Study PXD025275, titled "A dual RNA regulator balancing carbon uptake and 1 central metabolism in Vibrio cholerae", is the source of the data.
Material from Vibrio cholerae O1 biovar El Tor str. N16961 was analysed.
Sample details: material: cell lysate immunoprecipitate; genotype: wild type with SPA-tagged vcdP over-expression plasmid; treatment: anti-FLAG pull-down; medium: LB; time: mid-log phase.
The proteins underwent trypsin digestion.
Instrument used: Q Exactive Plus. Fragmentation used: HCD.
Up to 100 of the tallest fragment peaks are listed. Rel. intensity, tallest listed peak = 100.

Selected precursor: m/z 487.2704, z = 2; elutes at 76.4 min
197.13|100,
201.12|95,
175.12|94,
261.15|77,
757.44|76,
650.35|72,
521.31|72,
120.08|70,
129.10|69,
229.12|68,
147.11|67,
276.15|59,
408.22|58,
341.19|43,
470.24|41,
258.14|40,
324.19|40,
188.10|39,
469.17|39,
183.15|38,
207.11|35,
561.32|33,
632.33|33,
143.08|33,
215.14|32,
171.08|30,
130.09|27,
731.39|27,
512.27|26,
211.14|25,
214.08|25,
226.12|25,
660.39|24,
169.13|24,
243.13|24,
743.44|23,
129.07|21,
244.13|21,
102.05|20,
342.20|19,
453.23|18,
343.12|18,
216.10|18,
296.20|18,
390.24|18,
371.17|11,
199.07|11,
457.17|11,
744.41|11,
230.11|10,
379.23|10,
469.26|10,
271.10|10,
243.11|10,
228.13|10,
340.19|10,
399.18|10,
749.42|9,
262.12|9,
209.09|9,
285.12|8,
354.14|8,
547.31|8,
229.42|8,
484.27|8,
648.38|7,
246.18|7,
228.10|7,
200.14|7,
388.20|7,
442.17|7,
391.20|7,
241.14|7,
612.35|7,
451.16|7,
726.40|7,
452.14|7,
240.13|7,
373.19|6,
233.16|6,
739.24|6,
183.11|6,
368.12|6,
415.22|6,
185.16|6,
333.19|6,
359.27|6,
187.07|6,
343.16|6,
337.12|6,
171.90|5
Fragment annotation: 147.11 -> y1 +K, 261.15 -> y2 +N, 408.22 -> y3 +F, 521.31 -> y4 +L, 650.35 -> y5 +E, 749.42 -> y6 +V, 324.19 -> b3 +(-17.03)-QIV, 453.23 -> b4 +E, 129.10 -> y1-H2O, 130.09 -> y1-NH3, 244.13 -> y2-NH3, 391.20 -> y3-NH3, 632.33 -> y5-H2O, 207.11 -> b2-H2O, 197.13 -> a2, 296.20 -> a3, 342.20 -> int(IVE), 102.05 -> immonium E, 120.08 -> immonium F
Ranking:
- (-17.03)-QIVELFNK [firm]
Modifications: cyclisation to pyroglutamate on the N-terminus
Chemical formula: C46H72N10O13
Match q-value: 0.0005
Taxon: Vibrio cholerae
Precursor neutral mass: 972.526 Da
Order taken from the database: Q1-I2